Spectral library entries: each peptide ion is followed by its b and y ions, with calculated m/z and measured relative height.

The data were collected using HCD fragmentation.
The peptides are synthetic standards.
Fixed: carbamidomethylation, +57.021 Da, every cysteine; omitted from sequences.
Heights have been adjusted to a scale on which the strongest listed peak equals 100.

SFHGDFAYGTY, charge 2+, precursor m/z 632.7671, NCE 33
BEGIN PEAKS
m/z:182.08, int:100.0, label:y1
m/z:235.11, int:3.0, label:b2
m/z:283.13, int:38.0, label:y2
m/z:340.15, int:7.0, label:y3
m/z:372.17, int:25.0, label:b3
m/z:381.66, int:2.0, label:b7++
m/z:429.19, int:13.0, label:b4
m/z:491.71, int:1.0, label:b9++
m/z:503.21, int:2.0, label:y4
m/z:542.23, int:1.0, label:b10++
m/z:544.22, int:28.0, label:b5
m/z:691.28, int:53.0, label:b6
m/z:762.32, int:92.0, label:b7
m/z:925.38, int:28.0, label:b8
m/z:982.41, int:35.0, label:b9
m/z:1083.45, int:7.0, label:b10
END PEAKS

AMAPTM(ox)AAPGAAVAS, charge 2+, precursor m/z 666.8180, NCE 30
BEGIN PEAKS
m/z:106.05, int:8.0, label:y1
m/z:177.09, int:30.0, label:y2
m/z:203.08, int:18.0, label:b2
m/z:274.12, int:11.0, label:b3
m/z:572.30, int:33.0, label:y7
m/z:619.26, int:7.0, label:b6
m/z:643.34, int:4.0, label:y8
m/z:690.29, int:21.0, label:b7
m/z:761.33, int:61.0, label:b8
m/z:915.41, int:19.0, label:b10
m/z:986.44, int:47.0, label:b11
m/z:1057.48, int:100.0, label:b12
m/z:1156.55, int:4.0, label:b13
END PEAKS

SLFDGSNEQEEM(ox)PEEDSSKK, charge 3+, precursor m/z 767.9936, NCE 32
BEGIN PEAKS
m/z:147.11, int:13.0, label:y1
m/z:201.12, int:69.0, label:b2
m/z:275.21, int:9.0, label:y2
m/z:362.24, int:7.0, label:y3
m/z:449.27, int:18.0, label:y4
m/z:460.22, int:13.0, label:y8++
m/z:463.22, int:6.0, label:b4
m/z:533.74, int:9.0, label:y9++
m/z:564.30, int:21.0, label:y5
m/z:693.34, int:19.0, label:y6
m/z:822.38, int:9.0, label:y7
m/z:848.35, int:14.0, label:y14++
m/z:850.36, int:6.0, label:b8
m/z:919.44, int:100.0, label:y8
m/z:977.89, int:47.0, label:y17++
m/z:978.42, int:37.0, label:b9
m/z:1051.43, int:59.0, label:y18++
m/z:1066.47, int:23.0, label:y9
m/z:1195.51, int:14.0, label:y10
m/z:1324.56, int:14.0, label:y11
m/z:1452.62, int:9.0, label:y12
END PEAKS